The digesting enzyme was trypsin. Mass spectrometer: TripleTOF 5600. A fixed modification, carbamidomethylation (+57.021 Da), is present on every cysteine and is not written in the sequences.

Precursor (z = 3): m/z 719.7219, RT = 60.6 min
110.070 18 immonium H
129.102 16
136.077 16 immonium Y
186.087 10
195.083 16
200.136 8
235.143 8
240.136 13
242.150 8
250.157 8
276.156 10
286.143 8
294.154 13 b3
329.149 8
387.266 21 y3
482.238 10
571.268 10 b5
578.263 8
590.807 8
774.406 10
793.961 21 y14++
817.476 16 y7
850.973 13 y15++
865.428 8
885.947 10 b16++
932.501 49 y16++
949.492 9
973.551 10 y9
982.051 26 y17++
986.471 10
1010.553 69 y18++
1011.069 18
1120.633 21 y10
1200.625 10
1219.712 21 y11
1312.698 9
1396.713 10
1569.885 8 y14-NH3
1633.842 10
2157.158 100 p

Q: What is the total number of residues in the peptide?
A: 19 amino acid residues.

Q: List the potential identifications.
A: HGVYNPNRVFGVTTLDIVR - 99%

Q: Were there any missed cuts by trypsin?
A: Yes, 1; the enzyme did not cut after R8.

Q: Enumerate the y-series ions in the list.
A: y3, y7, y9, y10, y11, y14, y15, y16, y17 and y18.

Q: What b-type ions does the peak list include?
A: b3, b5 and b16.

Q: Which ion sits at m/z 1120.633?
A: m/z 1120.633 = y10; the last 10 residues (FGVTTLDIVR), charge 1+.